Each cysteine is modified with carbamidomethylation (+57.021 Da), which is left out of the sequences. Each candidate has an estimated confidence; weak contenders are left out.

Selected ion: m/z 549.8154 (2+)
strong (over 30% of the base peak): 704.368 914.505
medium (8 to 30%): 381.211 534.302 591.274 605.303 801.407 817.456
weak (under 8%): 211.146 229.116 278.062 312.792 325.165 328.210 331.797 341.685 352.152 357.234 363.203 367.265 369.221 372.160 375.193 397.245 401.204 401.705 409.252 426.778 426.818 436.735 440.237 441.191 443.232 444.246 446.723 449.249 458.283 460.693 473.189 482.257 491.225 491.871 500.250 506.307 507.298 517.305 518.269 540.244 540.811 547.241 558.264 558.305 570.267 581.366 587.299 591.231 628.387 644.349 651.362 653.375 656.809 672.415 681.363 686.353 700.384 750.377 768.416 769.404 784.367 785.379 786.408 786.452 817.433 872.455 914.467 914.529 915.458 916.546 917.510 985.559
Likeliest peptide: LAPLVSHFSK
Reliability: almost certain
Mods: none; Chemical formula: C52H83N13O13; Monoisotopic mass: 1097.6233 Da; Precursor error: -6.4 ppm; Share of listed intensity explained: 56%; Cleavages seen: 7 of 9; From protein: CopY/TcrY family transcriptional repressor (CCNA_01712, A0A0H3C8M5); Species: Caulobacter vibrioides; Order not shown by the fragments: F8-K10
Fragment assignments: 363.203 [y3-H2O], 381.211 [y3], 397.245 [int. PLVS], 449.249 [y8-NH3++], 518.269 [y4], 534.302 [int. PLVSH], 540.811 [parent-H2O++], 581.366 [b6], 587.299 [y5-H2O], 605.303 [y5], 686.353 [y6-H2O], 704.368 [y6], 817.456 [y7], 914.505 [y8], 985.559 [y9]

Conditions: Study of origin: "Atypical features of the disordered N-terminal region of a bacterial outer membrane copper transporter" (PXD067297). The sample derives from Caulobacter vibrioides NA1000. Recorded for this sample: strain: NA1000; medium: PYE. Protease used: trypsin. Acquisition instrument: timsTOF Pro.